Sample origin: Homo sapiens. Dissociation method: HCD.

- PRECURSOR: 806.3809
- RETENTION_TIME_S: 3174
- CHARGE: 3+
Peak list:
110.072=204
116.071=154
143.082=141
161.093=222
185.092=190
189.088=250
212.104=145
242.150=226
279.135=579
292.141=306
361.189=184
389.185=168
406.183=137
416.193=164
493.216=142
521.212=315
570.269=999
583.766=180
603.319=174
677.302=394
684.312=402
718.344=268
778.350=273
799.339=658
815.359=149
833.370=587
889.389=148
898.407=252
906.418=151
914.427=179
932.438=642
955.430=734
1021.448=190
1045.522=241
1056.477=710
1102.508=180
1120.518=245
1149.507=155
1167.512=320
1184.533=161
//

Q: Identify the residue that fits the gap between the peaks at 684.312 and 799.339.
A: A difference of 115.027 is observed; it matches aspartate (D), residue mass 115.027.

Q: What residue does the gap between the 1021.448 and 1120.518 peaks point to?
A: They sit 99.070 apart, and that matches valine (V) (residue mass 99.068).

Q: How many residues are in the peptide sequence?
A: 23 amino acid residues.

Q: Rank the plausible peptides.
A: STPSGFTLDDVIQTGVDNPGHPY
Est. probability: 99%

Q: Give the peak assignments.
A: 570.27 is y_5, 955.43 is y_9, 1056.48 is y_10, 799.34 is y_7, 279.14 is y_2, 684.31 is y_6, 1167.51 is y_11-NH3, 292.14 is internal-PGH, 898.41 is y_8, 189.09 is b_2, 1120.52 is b_11, 242.15 is internal-IQ, 161.09 is a_2, 110.07 is imm H, 1021.45 is b_10, 185.09 is internal-PS, 583.77 is y_11-H2O++, 1102.51 is b_11-H2O, 603.32 is internal-PSGFTL, 389.19 is internal-PSGF, 416.19 is y_3, 1184.53 is y_11, 906.42 is b_9, 212.10 is internal-NP, 406.18 is internal-NPGH

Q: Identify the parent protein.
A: Creatine kinase B-type (CKB, P12277), residues 46 to 68.